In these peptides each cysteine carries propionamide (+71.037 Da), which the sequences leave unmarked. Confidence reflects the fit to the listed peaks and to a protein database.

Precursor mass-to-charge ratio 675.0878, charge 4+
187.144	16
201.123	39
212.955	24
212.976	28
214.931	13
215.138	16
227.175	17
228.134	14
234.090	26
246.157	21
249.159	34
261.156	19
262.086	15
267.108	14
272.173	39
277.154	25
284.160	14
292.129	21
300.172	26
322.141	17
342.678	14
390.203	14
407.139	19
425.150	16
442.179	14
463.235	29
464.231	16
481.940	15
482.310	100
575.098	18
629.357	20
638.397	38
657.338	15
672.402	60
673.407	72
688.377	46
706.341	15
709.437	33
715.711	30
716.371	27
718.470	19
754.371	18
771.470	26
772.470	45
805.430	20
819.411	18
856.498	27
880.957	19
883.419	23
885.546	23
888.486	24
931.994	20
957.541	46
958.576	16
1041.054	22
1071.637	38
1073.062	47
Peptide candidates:
1. CSYQPSVEGVHM[+15.9949]VHVTFAGVPIPR (90%)
Modifications: oxidation on M12 | Formula: C120H185N33O34S2 | Theoretical neutral mass: 2696.3203 Da | Error: +0.7 ppm | Share of listed intensity explained: 31% | Bond coverage: 9 of 23
Ion assignments: 228.134 -> internal AGV, 234.090 -> a2, 262.086 -> b2, 272.173 -> y2, 284.160 -> internal PSV, 407.139 -> b3-H2O, 425.150 -> b3, 482.310 -> y4, 638.397 -> y6, 709.437 -> y7, 715.711 -> y20+++, 856.498 -> y8, 957.541 -> y9, 1073.062 -> y20++

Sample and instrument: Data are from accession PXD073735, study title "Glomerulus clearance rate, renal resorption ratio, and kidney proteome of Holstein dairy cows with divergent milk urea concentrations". Sampled organism(s): Bos taurus. The sample: strain: German Holstein; material: kidney cortex and medulla; medium: total mixed ration, 15% crude protein. Proteins were cut into peptides with trypsin. What were the spectra measured on? Q Exactive HF.